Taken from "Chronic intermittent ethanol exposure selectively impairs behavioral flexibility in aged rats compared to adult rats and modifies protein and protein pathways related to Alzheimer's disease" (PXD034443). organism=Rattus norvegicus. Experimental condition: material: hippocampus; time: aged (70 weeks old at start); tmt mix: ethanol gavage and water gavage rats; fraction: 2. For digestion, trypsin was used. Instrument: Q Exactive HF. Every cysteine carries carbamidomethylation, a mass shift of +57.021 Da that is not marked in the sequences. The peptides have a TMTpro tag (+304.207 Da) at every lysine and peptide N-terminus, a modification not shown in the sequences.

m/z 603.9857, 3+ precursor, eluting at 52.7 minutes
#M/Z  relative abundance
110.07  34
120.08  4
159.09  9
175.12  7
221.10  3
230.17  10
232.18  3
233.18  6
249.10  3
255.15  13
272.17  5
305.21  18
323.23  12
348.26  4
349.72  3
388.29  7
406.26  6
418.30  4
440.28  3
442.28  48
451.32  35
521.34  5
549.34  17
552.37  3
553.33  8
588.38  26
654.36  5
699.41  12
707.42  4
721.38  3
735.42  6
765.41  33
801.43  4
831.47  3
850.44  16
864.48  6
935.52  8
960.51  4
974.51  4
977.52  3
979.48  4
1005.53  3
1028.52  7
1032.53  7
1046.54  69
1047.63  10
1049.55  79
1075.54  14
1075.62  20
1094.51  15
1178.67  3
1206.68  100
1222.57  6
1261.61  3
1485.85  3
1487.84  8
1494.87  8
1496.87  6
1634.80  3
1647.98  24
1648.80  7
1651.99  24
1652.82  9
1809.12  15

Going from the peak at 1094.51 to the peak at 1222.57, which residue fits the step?
A difference of 128.06 is observed; it matches glutamine (Q), residue mass 128.06.

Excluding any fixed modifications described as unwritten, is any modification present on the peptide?
No, there is none to report.

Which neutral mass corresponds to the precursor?
Evaluating 3 × (m/z − 1.00728) gives 1808.935 Da.

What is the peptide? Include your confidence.
PFWDEDQHK - 99%

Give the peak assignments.
451.32 = y1, 110.07 = H immonium, 588.38 = y2, 305.21 = whole tag, 549.34 = b2, 850.44 = b4, 1094.51 = b6, 1075.54 = y6, 699.41 = y3-17, 159.09 = W immonium, 735.42 = b3, 1222.57 = b7, 521.34 = a2, 120.08 = F immonium, 979.48 = b5, 960.51 = y5, 707.42 = a3, 1261.61 = y7, 831.47 = y4